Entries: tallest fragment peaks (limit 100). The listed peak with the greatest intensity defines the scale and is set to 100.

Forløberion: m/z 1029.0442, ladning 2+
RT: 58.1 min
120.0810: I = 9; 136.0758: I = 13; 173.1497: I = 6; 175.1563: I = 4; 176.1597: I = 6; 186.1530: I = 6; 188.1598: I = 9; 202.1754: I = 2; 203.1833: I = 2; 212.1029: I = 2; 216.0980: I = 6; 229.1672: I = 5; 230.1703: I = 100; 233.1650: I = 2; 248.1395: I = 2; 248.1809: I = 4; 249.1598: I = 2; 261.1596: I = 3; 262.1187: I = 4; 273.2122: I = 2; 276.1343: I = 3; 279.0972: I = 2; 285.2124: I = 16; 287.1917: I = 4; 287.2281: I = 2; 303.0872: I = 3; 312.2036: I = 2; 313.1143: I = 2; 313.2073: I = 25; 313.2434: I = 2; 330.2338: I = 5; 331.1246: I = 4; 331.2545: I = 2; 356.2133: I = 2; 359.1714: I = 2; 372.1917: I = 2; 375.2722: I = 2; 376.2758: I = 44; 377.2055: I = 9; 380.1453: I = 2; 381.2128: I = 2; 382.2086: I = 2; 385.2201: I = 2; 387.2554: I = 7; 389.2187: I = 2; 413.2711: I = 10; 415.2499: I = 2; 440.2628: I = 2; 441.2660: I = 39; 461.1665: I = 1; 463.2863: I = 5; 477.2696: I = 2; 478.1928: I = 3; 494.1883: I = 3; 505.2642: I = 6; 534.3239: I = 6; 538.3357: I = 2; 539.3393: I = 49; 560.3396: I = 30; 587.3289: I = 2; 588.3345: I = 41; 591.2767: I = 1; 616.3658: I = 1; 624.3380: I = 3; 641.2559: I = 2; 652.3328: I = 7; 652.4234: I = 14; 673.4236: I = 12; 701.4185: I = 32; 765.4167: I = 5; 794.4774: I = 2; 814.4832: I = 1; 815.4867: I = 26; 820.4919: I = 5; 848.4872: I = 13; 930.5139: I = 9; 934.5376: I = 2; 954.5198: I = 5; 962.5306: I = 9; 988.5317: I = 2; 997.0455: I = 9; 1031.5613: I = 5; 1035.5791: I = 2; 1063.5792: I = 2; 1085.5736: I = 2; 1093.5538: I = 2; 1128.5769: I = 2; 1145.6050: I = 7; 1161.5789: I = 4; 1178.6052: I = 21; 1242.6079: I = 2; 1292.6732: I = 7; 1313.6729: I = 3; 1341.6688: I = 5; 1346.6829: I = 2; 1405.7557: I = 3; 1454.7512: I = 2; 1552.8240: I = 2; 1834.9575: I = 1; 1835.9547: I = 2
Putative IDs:
  [TMT6plex]-M[Oxidation]QFLFNTDYIYK[TMT6plex] - 0.99
Mods: a TMT 6/10/11-plex tag on the N-terminus, oxidation on M1 and a TMT 6/10/11-plex tag on K12 | Matched intensity: 66% | Backbone bonds with an ion: 11 of 11 | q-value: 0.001 | Observed mass: 2056.074 Da | Order not shown by the fragments: none
Fragment annotation:
376.2758  y1
539.3393  y2
652.4234  y3
815.4867  y4
930.5139  y5
1031.5613  y6
1145.6050  y7
1292.6732  y8
1405.7557  y9
1552.8240  y10
377.2055  b1
505.2642  b2
652.3328  b3
765.4167  b4
1242.6079  b8
1128.5769  y7-NH3
441.2660  b2-CH4SO
588.3345  b3-CH4SO
701.4185  b4-CH4SO
848.4872  b5-CH4SO
962.5306  b6-CH4SO
1063.5792  b7-CH4SO
1178.6052  b8-CH4SO
1341.6688  b9-CH4SO
1454.7512  b10-CH4SO
477.2696  a2
624.3380  a3
997.0455  p-CH4SO++
313.1143  internal NTD-H2O
331.1246  internal NTD
380.1453  internal TDY
389.2187  internal QFL
478.1928  internal FNTD
494.1883  internal NTDY
120.0810  imm. F
136.0758  imm. Y
230.1703  tag ion

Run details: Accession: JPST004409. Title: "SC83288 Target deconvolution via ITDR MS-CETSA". Source species: Plasmodium falciparum. Proteins were cut into peptides with trypsin. MS/MS on Q Exactive, fragmentation by HCD.